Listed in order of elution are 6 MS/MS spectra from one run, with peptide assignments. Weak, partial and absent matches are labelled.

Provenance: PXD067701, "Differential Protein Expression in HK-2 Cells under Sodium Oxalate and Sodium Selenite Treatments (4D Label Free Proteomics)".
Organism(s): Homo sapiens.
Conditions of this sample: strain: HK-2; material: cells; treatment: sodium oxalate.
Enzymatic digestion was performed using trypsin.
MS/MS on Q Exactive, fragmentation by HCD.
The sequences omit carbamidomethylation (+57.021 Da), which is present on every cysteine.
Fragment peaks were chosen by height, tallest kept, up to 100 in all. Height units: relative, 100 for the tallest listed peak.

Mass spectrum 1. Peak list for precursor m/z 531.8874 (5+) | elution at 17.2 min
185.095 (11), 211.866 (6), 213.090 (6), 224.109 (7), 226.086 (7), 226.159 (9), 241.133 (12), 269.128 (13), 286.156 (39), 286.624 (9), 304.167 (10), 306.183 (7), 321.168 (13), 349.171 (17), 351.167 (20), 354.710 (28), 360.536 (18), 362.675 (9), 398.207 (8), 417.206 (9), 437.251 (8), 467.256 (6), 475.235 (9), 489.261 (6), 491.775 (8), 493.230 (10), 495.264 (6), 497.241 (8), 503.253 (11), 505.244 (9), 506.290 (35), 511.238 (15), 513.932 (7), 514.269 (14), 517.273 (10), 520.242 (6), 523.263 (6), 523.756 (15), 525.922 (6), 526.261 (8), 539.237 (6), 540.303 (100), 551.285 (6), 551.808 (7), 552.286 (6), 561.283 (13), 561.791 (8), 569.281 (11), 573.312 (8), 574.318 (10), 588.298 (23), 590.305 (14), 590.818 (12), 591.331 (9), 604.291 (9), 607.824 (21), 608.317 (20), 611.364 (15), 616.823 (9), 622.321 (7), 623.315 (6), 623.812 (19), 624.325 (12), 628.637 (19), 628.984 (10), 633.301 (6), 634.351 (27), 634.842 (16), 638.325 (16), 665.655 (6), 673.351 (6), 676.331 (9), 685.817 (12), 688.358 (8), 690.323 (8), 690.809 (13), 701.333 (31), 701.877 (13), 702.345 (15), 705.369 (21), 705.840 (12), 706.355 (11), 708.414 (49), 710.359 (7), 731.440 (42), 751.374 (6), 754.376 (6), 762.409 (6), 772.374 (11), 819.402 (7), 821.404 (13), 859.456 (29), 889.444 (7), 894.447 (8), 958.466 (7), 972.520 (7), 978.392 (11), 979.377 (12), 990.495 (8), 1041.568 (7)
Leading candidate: GGK[Carbamyl]MPGGPKPGGGPGLSTPGGHPKPPHR (25%); alternatively [Carbamyl]-GGKMPGGPKPGGGPGLSTPGGHPKPPHR (10%)
Ion assignments, assuming the first:
* 269.128 = b3-NH3
* 286.156 = b3
* 360.536 = y10³⁺
* 489.261 = y4-NH3
* 491.775 = y9²⁺
* 495.264 = b11-H2O²⁺
* 506.290 = y4
* 540.303 = y10²⁺
* 552.286 = b13-H2O²⁺
* 561.283 = b13²⁺
* 574.318 = int. PGGHPK
* 590.818 = y11²⁺
* 634.351 = y12²⁺
* 638.325 = b15²⁺
* 731.440 = y6
* 894.447 = b21²⁺
* 990.495 = b11-NH3

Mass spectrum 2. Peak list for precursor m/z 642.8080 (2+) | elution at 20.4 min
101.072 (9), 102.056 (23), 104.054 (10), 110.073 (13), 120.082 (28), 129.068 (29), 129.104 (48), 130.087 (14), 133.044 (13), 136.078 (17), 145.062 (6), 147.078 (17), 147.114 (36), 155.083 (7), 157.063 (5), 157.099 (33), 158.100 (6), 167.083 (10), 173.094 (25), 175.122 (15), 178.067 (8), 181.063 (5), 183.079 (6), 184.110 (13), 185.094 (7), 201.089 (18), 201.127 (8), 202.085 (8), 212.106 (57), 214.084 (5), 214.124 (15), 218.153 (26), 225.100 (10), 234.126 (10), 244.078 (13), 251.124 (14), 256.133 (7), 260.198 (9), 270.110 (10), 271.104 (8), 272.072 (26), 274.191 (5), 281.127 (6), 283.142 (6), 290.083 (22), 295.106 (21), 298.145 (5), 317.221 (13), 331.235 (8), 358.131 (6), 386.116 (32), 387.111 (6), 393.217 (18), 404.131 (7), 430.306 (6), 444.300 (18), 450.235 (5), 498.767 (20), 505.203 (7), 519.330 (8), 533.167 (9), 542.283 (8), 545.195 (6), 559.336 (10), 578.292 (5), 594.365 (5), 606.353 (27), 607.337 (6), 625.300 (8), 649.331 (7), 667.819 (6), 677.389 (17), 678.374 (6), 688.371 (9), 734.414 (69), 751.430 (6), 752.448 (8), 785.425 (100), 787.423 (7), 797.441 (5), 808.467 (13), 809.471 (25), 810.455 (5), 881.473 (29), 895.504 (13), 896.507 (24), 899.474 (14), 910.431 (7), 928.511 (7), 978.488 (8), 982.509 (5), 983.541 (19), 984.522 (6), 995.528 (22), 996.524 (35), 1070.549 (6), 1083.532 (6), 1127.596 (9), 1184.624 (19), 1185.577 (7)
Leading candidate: ECNFGASSTALK (99%)
Ion assignments:
* 102.056 = a1
* 120.082 = immonium F
* 129.104 = y1-H2O
* 130.087 = y1-NH3
* 133.044 = immonium C(cam)
* 147.114 = y1
* 260.198 = y2
* 272.072 = b2-H2O
* 290.083 = b2
* 331.235 = y3
* 386.116 = b3-H2O
* 404.131 = b3
* 578.292 = y11²⁺
* 606.353 = y6
* 677.389 = y7
* 734.414 = y8
* 881.473 = y9
* 978.488 = y10-NH3
* 995.528 = y10

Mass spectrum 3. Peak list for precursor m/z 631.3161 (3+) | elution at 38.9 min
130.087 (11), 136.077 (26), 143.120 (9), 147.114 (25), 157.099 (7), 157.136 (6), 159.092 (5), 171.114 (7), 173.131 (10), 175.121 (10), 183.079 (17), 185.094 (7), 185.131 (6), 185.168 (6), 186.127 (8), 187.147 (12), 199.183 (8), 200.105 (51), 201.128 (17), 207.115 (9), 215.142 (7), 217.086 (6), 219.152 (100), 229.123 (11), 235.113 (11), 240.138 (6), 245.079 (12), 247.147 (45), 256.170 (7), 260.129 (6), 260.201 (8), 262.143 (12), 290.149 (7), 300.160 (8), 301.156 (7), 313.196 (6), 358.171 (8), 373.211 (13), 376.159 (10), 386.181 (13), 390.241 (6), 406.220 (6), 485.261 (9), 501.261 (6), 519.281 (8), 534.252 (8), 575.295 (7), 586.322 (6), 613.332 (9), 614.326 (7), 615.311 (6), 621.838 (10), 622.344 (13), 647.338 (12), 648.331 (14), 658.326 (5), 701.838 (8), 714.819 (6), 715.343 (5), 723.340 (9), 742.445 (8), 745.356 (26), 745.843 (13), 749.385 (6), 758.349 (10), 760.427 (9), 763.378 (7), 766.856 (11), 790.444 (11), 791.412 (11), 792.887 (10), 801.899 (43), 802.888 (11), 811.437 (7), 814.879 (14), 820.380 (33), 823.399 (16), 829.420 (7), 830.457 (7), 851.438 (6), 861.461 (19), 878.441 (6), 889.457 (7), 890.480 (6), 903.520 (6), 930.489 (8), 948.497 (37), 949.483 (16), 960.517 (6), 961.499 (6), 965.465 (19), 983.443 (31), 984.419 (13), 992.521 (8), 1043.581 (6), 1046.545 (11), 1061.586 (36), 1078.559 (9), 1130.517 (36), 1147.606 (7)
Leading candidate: FVLSSGK[Carbamyl]FYGDEEKDK (55%); alternatively [Carbamyl]-FVLSSGKFYGDEEKDK (10%)
Ion assignments, assuming the first:
* 130.087 = y1-NH3
* 136.077 = immonium Y
* 147.114 = y1
* 219.152 = a2
* 247.147 = b2
* 262.143 = y2
* 373.211 = y3-NH3
* 390.241 = y3
* 519.281 = y4
* 648.331 = y5
* 723.340 = y12²⁺
* 758.349 = y13-NH3²⁺
* 766.856 = y13²⁺
* 814.879 = y14-NH3²⁺
* 820.380 = y7
* 823.399 = y14²⁺
* 983.443 = y8
* 1130.517 = y9

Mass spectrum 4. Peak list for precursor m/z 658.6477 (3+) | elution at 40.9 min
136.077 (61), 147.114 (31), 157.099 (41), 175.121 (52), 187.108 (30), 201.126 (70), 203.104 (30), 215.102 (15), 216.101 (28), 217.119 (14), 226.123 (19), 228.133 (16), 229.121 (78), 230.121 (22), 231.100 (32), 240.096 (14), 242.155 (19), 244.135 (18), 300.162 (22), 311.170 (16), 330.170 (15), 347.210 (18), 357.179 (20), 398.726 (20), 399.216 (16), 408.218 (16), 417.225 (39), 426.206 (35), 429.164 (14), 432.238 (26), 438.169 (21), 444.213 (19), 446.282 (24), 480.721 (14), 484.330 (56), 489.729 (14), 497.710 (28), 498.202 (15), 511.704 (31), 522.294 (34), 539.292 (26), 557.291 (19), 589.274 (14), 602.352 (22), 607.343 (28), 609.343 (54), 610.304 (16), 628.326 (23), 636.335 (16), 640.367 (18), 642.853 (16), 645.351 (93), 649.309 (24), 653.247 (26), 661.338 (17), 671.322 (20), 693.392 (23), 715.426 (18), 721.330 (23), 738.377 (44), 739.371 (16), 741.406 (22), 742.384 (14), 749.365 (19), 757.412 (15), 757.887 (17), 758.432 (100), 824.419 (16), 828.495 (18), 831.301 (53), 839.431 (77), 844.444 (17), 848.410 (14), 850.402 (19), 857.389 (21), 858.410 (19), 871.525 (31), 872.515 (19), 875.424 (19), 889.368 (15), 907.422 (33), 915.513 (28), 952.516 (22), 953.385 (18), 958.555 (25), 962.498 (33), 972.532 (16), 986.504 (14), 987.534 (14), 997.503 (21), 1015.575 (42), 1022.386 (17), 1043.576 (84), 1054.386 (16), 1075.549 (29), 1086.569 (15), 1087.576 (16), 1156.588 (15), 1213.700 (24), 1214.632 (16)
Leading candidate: DPDHDHTGFLTEYVATR (99%)
Ion assignments:
* 136.077 = immonium Y
* 175.121 = y1
* 347.210 = y3
* 429.164 = b8-H2O²⁺
* 438.169 = b8²⁺
* 446.282 = y4
* 511.704 = b9²⁺
* 609.343 = y5
* 738.377 = y6
* 839.431 = y7
* 952.516 = y8
* 1022.386 = b9
* 1156.588 = y10

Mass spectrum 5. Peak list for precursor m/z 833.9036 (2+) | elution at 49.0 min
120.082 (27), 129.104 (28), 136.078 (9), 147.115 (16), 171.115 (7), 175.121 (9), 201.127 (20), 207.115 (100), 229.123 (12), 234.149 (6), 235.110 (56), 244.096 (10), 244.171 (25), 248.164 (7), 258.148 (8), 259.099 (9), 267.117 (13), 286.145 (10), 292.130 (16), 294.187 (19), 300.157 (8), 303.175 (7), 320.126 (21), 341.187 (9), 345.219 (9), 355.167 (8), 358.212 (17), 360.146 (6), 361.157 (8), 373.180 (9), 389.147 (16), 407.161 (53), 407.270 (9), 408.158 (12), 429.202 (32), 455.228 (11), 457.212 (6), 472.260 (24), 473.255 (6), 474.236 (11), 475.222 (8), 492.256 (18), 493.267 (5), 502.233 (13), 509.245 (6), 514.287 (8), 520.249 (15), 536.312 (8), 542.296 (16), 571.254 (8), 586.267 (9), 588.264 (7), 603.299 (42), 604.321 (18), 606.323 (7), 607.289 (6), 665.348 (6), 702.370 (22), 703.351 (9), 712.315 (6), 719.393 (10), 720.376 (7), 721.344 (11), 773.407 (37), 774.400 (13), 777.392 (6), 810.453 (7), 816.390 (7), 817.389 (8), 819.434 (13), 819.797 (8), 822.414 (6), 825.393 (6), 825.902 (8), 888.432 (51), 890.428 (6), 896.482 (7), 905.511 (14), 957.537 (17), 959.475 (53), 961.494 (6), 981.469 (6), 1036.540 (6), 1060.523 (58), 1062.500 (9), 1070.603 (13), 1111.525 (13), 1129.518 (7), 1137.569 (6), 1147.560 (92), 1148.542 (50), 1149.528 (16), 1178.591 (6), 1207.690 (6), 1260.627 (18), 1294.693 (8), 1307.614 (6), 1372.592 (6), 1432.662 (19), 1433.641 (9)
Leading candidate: SFGDLSTADAVMNNPK (99%)
Ion assignments:
* 120.082 = immonium F
* 129.104 = y1-H2O
* 147.115 = y1
* 171.115 = int. AV
* 201.127 = int. LS
* 207.115 = a2
* 229.123 = int. DL
* 235.110 = b2
* 244.171 = y2
* 286.145 = int. GDL
* 292.130 = b3
* 320.126 = int. FGD
* 341.187 = y3-NH3
* 358.212 = y3
* 389.147 = b4-H2O
* 407.161 = b4
* 455.228 = y4-NH3
* 472.260 = y4
* 502.233 = b5-H2O
* 520.249 = b5
* 586.267 = y5-NH3
* 603.299 = y5
* 607.289 = b6
* 702.370 = y6
* 773.407 = y7
* 825.393 = parent-NH3²⁺
* 888.432 = y8
* 959.475 = y9
* 1060.523 = y10
* 1147.560 = y11
* 1260.627 = y12

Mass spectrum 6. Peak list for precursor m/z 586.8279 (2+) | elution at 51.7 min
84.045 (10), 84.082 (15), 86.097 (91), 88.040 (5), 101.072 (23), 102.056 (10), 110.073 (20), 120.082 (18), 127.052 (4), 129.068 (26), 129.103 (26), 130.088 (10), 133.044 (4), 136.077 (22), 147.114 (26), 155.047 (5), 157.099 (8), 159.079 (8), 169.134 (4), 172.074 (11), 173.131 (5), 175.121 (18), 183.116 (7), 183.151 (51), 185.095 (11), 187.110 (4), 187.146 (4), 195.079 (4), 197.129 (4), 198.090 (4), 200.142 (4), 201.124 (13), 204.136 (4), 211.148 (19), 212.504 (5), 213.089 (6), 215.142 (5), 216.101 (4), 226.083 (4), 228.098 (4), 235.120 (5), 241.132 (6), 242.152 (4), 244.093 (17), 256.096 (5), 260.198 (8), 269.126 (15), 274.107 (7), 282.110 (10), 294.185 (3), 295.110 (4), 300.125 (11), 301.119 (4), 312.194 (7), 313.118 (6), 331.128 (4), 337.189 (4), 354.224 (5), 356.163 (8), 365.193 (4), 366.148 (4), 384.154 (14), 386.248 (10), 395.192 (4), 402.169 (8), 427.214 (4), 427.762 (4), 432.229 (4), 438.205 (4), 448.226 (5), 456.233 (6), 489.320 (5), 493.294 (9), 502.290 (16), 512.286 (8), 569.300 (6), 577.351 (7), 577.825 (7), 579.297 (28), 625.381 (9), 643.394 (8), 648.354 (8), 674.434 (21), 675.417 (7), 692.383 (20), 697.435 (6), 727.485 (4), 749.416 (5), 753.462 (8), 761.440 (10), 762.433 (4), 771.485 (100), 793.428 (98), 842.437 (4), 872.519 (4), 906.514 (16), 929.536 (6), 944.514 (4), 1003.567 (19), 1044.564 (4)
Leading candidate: GADGTPPGFLLK (99%)
Ion assignments:
* 84.082 = immonium K-NH3
* 86.097 = immonium L/I
* 88.040 = immonium D
* 101.072 = a2
* 120.082 = immonium F
* 129.068 = b2
* 129.103 = y1-H2O
* 130.088 = y1-NH3
* 147.114 = y1
* 216.101 = a3
* 226.083 = b3-H2O
* 244.093 = b3
* 256.096 = int. DGT-H2O
* 260.198 = y2
* 274.107 = int. DGT
* 301.119 = b4
* 384.154 = b5-H2O
* 386.248 = y7²⁺
* 402.169 = b5
* 427.762 = y8-H2O²⁺
* 577.825 = parent-H2O²⁺
* 625.381 = int. PPGFLL
* 674.434 = y6
* 771.485 = y7
* 872.519 = y8
* 929.536 = y9
* 1044.564 = y10